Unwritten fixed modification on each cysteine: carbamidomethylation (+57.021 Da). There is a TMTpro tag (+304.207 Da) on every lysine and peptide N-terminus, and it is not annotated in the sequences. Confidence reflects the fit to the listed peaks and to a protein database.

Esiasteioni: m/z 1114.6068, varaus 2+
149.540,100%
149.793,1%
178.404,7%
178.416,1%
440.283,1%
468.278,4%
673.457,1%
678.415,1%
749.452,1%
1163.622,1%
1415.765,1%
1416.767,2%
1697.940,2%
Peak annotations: 468.278 -> b1, 440.283 -> a1, 749.452 -> b4, 678.415 -> b3, 1415.765 -> y14-CH4SO
Top candidate: YPLAPGVPLPSPQDLM(+15.99)GR
Confidence in the match: 0.60
Observed mass: 2227.199 Da

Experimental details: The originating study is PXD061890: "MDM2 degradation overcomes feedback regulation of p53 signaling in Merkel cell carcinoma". Taxon: Homo sapiens. The enzyme used for digestion was trypsin. The instrument in this experiment was Orbitrap Fusion Lumos; ions were fragmented by HCD.